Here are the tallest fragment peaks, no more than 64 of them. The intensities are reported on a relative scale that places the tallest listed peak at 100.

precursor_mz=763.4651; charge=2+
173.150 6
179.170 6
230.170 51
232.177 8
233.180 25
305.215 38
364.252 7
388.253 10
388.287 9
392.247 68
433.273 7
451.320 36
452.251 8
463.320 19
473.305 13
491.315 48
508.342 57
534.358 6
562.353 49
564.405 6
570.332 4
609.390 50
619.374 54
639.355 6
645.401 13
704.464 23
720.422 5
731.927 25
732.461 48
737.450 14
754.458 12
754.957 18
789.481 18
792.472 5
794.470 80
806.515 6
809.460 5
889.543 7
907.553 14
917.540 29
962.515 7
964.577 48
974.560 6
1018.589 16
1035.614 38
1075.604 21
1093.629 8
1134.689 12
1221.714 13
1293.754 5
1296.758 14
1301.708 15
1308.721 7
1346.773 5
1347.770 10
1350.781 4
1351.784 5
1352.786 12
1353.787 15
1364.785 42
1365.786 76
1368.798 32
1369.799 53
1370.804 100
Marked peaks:
y1	451.320
y2	508.342
y3	609.390
y4	737.450
y5	794.470
y6	907.553
y7	964.577
y8	1035.614
y9	1134.689
b1	392.247
b2	491.315
b3	562.353
b4	619.374
b5	732.461
b6	789.481
b7	917.540
b8	1018.589
b9	1075.604
y4-17	720.422
y6-18	889.543
b2-18	473.305
a1	364.252
a2	463.320
a3	534.358
a5	704.464
precursor-18^2	754.458
precursor-17^2	754.957
whole tag	305.215
Suggested sequence: (+304.21)-SVAGIGQTGK(+304.21)
Confidence in the match: firm, 99%
Elemental formula: C54[13C]14H118N14[15N]4O20
Monoisotopic mass: 1524.9121 Da
Bond coverage: 9 of 9
From protein: Scavenger receptor class B member 1 (SCARB1, Q8WTV0)
Location: 396-405
Organism: Homo sapiens
Measured neutral mass: 1524.916 Da
Order not fixed by the main ion series: none

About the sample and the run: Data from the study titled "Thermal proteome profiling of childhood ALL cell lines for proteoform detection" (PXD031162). The sample was obtained from Homo sapiens. Experimental condition: material: cells; health: childhood B cell precursor acute lymphoblastic leukemia; extract: soluble protein after heat treatment; fraction: 57. The enzyme used for digestion was trypsin. MS instrument: Q Exactive HF | fragmentation: HCD.